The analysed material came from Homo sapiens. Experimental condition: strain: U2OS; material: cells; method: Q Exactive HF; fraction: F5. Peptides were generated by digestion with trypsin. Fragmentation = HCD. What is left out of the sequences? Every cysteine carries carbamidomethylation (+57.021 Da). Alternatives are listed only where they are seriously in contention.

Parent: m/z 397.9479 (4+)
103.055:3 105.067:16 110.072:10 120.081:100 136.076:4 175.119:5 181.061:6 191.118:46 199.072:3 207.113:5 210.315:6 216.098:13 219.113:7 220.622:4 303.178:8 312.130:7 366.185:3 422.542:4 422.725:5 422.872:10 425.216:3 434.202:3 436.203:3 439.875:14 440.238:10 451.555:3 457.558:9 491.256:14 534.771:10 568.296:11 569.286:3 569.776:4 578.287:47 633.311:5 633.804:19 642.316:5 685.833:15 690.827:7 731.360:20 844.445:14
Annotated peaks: Imm-H (110.072); Imm-F (120.081); Imm-Y (136.076); y1 (175.119); a2 (191.118); int(SQ) (216.098); b2 (219.113); y3++ (220.622); y2 (303.178); int(SSH) (312.130); y5++ (366.185); y6++ (422.725); int(SSHL) (425.216); b4 (434.202); y3 (440.238); y11+++ (457.558); y7++ (491.256); y8++ (534.771); y4 (568.296); y9-H2O++ (569.286); y9-NH3++ (569.776); y9++ (578.287); y10-H2O++ (633.311); y10-NH3++ (633.804); y10++ (642.316); y11++ (685.833); y5 (731.360); y6 (844.445)
Proposed peptides:
1. AFSQSSHLYQHQR: near certain
Formula: C69H101N23O21 | Calculated mass: 1587.7542 Da | Precursor error: +5.2 ppm | Matched intensity: 84% | Bond coverage: 11 of 12 | Source protein: Zinc finger protein 3 (ZNF3, P17036) | Location: 348-360 | Residues whose order the peaks leave open: A1-F2